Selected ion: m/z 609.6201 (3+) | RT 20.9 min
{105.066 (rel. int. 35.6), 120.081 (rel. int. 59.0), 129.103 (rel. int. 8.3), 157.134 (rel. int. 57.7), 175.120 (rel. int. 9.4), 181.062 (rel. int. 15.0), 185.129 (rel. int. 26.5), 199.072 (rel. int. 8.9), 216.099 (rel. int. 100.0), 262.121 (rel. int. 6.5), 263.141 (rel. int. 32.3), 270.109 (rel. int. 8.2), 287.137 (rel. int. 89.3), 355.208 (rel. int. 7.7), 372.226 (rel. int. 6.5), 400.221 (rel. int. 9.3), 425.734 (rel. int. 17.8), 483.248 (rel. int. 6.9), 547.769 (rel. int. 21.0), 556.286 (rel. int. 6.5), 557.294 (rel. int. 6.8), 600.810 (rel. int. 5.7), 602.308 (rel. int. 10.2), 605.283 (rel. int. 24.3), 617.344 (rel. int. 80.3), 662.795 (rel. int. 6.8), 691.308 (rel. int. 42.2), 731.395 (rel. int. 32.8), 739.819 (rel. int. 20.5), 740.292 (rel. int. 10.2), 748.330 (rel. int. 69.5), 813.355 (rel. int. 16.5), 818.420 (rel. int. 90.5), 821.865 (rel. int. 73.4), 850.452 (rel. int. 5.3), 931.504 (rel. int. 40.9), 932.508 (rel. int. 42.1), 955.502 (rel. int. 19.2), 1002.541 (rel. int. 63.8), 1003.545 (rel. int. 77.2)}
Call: ALFNGDDEDSTTMVRR
Match confidence: 0.99
Could also be: none in contention
Mods: none; Elemental formula: C74H119N23O29S; Monoisotopic mass: 1825.8265 Da; Error: +6.6 ppm; Share of listed intensity explained: 36%; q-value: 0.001; Neutral mass: 1825.838 Da
Peaks accounted for: y14++ (821.865), y13++ (748.330), imm. F (120.081), a2 (157.134), y12++ (691.308), b2 (185.129), y10++ (605.283), y9++ (547.769), y13-NH3++ (739.819), y7++ (425.734), y14-NH3++ (813.355), y1 (175.120), y8++ (483.248), y11++ (662.795)

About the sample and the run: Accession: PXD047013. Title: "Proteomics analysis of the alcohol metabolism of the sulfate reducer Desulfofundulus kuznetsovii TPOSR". Species of origin: Desulfofundulus sp. TPOSR. Sample conditions: strain: TPOSR (DSM 110707); genome: GCF_011393055.1; material: cells; treatment: methanol (20 mM) as electron donor; time: mid-exponential phase. Digestion was done with trypsin. Fragment spectra were generated by HCD and measured on Orbitrap Exploris 480.